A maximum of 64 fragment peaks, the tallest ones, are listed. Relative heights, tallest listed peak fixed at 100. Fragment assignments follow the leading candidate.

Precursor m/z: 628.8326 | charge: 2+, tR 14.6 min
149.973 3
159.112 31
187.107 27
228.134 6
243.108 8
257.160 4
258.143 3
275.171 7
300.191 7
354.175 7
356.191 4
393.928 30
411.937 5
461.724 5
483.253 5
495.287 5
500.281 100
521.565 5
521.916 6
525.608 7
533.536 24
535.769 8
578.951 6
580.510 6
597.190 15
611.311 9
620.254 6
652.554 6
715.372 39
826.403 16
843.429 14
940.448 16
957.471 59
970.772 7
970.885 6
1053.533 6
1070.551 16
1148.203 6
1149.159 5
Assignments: 500.281 -> y4; 957.471 -> y8; 715.372 -> y6; 159.112 -> a2; 187.107 -> b2; 940.448 -> y8-NH3; 826.403 -> y7-NH3; 1070.551 -> y9; 843.429 -> y7; 611.311 -> b6-H2O; 243.108 -> int(NQ); 300.191 -> b3; 275.171 -> y2; 354.175 -> int(QPQ); 1053.533 -> y9-NH3; 228.134 -> int(IN); 483.253 -> y4-NH3; 356.191 -> int(INQ); 257.160 -> y2-H2O; 258.143 -> y2-NH3
Possible peptides:
1. SVINQSQPQQK	0.99
Elemental formula: C52H89N17O19
Precursor error: -1.1 ppm
Share of listed intensity explained: 70%
Bonds covered: 6 of 10
Species: Spironucleus salmonicida
Observed mass: 1255.651 Da
Stretches of unproven order: S1-V2, S6-Q7, P8-Q9, Q10-K11

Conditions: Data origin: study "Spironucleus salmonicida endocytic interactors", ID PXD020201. The sample was taken from Spironucleus salmonicida. Recorded for this sample: extract: native anti-HA co-immunoprecipitation eluate. Cleavage enzyme: trypsin. Acquired on Orbitrap Fusion Lumos.